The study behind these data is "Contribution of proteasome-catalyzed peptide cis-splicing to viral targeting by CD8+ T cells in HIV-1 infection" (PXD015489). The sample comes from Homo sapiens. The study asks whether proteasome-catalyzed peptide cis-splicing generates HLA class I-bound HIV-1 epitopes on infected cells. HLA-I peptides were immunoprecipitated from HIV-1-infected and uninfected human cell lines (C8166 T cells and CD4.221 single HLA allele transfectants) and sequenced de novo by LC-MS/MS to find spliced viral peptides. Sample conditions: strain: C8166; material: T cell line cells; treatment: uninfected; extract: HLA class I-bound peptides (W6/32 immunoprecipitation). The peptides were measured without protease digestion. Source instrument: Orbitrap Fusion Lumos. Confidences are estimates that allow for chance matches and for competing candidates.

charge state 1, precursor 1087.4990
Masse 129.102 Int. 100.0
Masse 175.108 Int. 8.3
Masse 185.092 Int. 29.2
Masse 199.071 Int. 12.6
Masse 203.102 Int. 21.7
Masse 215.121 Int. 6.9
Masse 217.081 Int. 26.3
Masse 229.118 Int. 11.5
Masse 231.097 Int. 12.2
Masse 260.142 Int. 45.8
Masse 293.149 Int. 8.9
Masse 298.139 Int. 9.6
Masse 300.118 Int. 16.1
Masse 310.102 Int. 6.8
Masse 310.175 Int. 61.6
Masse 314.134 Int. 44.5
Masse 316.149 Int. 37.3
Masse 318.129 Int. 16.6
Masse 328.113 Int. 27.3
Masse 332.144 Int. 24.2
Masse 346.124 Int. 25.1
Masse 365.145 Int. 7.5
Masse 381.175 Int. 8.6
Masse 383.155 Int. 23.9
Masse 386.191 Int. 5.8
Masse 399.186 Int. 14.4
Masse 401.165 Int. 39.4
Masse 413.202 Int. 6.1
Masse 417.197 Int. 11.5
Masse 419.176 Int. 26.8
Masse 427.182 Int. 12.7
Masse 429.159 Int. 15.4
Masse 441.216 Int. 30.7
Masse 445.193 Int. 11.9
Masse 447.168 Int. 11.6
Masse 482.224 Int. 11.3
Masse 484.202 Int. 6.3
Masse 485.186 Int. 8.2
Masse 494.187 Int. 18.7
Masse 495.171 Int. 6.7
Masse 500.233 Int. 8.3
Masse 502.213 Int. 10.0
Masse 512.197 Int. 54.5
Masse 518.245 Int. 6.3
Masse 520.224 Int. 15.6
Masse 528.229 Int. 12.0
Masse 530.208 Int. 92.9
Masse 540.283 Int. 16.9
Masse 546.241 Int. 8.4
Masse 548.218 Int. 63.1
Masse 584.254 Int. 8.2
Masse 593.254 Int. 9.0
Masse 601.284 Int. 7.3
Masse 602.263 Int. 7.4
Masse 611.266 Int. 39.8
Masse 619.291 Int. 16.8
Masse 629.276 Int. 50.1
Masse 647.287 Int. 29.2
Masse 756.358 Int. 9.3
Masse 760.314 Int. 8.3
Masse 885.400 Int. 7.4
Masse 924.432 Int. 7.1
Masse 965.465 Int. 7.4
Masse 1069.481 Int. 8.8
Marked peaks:
m/z 175.108: a2+
m/z 203.102: b2+
m/z 298.139: internal SEV-H2O
m/z 300.118: internal TES-H2O
m/z 310.175: y2+
m/z 316.149: internal SEV
m/z 318.129: internal TES
m/z 328.113: internal ESE-H2O
m/z 332.144: b3+
m/z 346.124: internal ESE
m/z 401.165: b4-H2O+
m/z 419.176: b4+
m/z 441.216: y3+
m/z 445.193: internal ESEV
m/z 447.168: internal TESE
m/z 520.224: a5+
m/z 530.208: b5-H2O+
m/z 540.283: y4+
m/z 548.218: b5+
m/z 619.291: a6+
m/z 629.276: b6-H2O+
m/z 647.287: b6+
m/z 756.358: y6+
m/z 760.314: b7-H2O+
m/z 885.400: y7+
m/z 1069.481: precursor-H2O+
ID: TTESEVMKY
Conf.: confident
Monoisotopic mass: 1086.4903 Da | Error: +1.3 ppm | Backbone bonds with an ion: 6 of 8 | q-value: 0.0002 | Protein match: C-1-tetrahydrofolate synthase, cytoplasmic (MTHFD1, P11586) | Residues: 76-84 | Protein's organism: Homo sapiens | Observed mass: 1086.492 Da | Residues the ladder does not order: K8-Y9